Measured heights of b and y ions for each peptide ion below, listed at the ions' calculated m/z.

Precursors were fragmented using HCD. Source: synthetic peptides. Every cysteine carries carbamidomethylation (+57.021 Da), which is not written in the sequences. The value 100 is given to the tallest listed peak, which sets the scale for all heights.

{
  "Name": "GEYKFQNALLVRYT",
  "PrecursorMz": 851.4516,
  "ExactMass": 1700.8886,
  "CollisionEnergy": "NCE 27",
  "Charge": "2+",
  "peakList": [[187.071, 11, "b2"], [350.135, 17, "b3"], [439.230, 56, "y3"], [478.230, 11, "b4"], [538.298, 33, "y4"], [625.298, 33, "b5"], [651.382, 39, "y5"], [676.888, 50, "y11^2"], [710.391, 22, "b12^2"], [753.357, 17, "b6"], [758.420, 67, "y12^2"], [764.466, 28, "y6"], [791.922, 22, "b13^2"], [835.504, 28, "y7"], [938.437, 6, "b8"], [949.547, 44, "y8"], [1051.521, 11, "b9"], [1077.605, 72, "y9"], [1164.605, 11, "b10"], [1224.674, 100, "y10"], [1263.673, 11, "b11"], [1352.769, 11, "y11"]]
}

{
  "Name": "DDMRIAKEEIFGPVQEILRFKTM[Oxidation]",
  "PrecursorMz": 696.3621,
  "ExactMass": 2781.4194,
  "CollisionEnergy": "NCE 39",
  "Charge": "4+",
  "peakList": [[166.053, 63, "y1"], [231.061, 12, "b2"], [267.101, 65, "y2"], [395.196, 15, "y3"], [459.923, 14, "y11^3"], [462.770, 6, "y7^2"], [480.234, 45, "b8^2"], [518.203, 35, "b4"], [542.264, 13, "y4"], [544.756, 77, "b9^2"], [591.321, 28, "y9^2"], [601.298, 16, "b10^2"], [631.287, 20, "b5"], [640.855, 14, "y10^2"], [674.832, 7, "b11^2"], [689.382, 58, "y11^2"], [698.365, 26, "y5"], [702.324, 100, "b6"], [703.343, 36, "b12^2"], [717.892, 70, "y12^2"], [791.427, 55, "y13^2"], [811.449, 31, "y6"], [830.419, 46, "b7"], [847.969, 7, "y14^2"], [924.534, 26, "y7"], [959.461, 13, "b8"], [1053.576, 27, "y8"], [1088.504, 20, "b9"], [1181.635, 24, "y9"]]
}

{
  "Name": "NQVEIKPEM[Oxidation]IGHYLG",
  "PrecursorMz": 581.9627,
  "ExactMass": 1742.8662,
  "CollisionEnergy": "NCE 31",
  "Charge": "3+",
  "peakList": [[189.123, 16, "y2"], [243.109, 100, "b2"], [342.177, 20, "b3"], [352.187, 7, "y3"], [471.220, 12, "b4"], [489.246, 8, "y4"], [516.745, 15, "y9^2"], [543.268, 15, "b9^2"], [546.267, 11, "y5"], [580.792, 35, "y10^2"], [599.810, 5, "b10^2"], [637.334, 32, "y11^2"], [659.351, 7, "y6"], [696.851, 8, "b12^2"], [701.855, 47, "y12^2"], [751.390, 59, "y13^2"], [806.387, 5, "y7"], [1032.482, 54, "y9"], [1160.577, 6, "y10"]]
}

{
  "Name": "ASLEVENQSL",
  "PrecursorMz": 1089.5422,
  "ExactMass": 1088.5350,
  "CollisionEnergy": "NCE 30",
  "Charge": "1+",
  "peakList": [[159.076, 6, "b2"], [272.160, 13, "b3"], [347.193, 7, "y3"], [401.203, 100, "b4"], [461.235, 16, "y4"], [500.271, 40, "b5"], [590.278, 9, "y5"], [629.314, 32, "b6"], [743.357, 20, "b7"], [871.416, 34, "b8"], [958.448, 10, "b9"]]
}